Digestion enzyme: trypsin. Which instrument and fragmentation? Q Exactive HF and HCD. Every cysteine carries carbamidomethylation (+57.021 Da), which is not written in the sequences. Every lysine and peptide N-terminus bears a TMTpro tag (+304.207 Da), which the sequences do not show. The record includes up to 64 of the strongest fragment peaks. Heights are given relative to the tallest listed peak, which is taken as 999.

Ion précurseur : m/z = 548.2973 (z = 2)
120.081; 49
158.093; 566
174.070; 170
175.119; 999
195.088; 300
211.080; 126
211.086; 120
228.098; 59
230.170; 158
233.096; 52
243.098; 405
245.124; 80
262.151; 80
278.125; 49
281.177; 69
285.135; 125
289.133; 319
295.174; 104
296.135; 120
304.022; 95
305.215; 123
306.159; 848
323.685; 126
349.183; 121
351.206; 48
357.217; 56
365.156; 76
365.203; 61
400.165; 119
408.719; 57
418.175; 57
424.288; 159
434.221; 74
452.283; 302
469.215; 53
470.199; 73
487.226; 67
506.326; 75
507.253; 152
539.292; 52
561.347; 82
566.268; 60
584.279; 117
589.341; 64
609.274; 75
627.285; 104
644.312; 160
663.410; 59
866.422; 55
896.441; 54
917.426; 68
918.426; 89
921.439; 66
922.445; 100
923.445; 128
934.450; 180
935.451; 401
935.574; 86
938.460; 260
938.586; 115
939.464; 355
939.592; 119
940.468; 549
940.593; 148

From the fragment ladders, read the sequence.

The precursor appears at m/z 548.2973 with charge 2+; its neutral mass is 1094.580 Da.

y series read C-terminus first; origin at water plus a proton (19.018):
y1 175.119: +156.101 = R
y2 262.151: +87.032 = S
y3 349.183: +87.032 = S
y5 507.253: +158.070 = a gap that may be A + S, or G + T (this step gives no order)
y6 644.312: +137.059 = H
Delta (MH+ - last y): 451.28 = F with the terminal +304.21

b series | from N-terminus | start H+ (1.007):
b1 452.283: +451.276 = F with the terminal +304.21
b2 589.341: +137.058 = H

Putting the steps together: FH[158.070]SSR. This is not a full sequence.

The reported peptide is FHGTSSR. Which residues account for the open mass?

GT weighs 158.069, for the gap of 158.070.
Total: 1094.579 Da calculated, 1094.580 Da from the precursor.

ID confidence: 0.98
Labelled peaks: 175.119 (y1 +R), 262.151 (y2 +S), 349.183 (y3 +S), 507.253 (y5 +GT), 644.312 (y6 +H), 452.283 (b1 +F), 589.341 (b2 +H), 158.093 (y1-NH3), 245.124 (y2-NH3), 627.285 (y6-NH3), 365.203 (b4-H2O++), 408.719 (b5-H2O++), 424.288 (a1), 561.347 (a2), 539.292 (precursor-H2O++), 278.125 (internal-HGT-H2O), 296.135 (internal-HGT), 120.081 (Imm-F), 305.215 (whole tag)